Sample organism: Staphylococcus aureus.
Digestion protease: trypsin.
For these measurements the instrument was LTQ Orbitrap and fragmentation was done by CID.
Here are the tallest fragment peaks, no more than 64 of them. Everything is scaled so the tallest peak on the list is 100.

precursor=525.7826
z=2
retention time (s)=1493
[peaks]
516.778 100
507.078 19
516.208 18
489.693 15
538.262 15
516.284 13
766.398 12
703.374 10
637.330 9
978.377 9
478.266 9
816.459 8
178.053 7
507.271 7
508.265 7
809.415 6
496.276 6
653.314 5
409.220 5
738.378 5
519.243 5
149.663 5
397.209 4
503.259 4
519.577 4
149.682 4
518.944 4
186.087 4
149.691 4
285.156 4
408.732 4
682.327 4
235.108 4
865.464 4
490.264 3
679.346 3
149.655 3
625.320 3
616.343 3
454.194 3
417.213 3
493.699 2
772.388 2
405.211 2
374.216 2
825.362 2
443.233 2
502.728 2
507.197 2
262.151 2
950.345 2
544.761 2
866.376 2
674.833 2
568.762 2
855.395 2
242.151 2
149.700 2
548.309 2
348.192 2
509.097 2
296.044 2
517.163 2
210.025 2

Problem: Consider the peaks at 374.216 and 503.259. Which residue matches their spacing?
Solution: They sit 129.043 apart, and that matches glutamate (E) (residue mass 129.043).

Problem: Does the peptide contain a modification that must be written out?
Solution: The answer is no.

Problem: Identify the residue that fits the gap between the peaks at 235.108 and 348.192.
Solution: The separation is 113.084, consistent with leucine or isoleucine (L/I) at residue mass 113.084.

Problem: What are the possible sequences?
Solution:
* AYLSLEQAR [confident, 99%]

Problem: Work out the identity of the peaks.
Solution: 235.108 -> b2 | 348.192 -> b3 | 374.216 -> y3 | 408.732 -> y7^2+ | 417.213 -> b4-18 | 490.264 -> y8^2+ | 503.259 -> y4 | 516.778 -> parent-18^2+ | 548.309 -> b5 | 616.343 -> y5 | 703.374 -> y6 | 816.459 -> y7

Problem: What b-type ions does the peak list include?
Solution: b2, b3 and b5.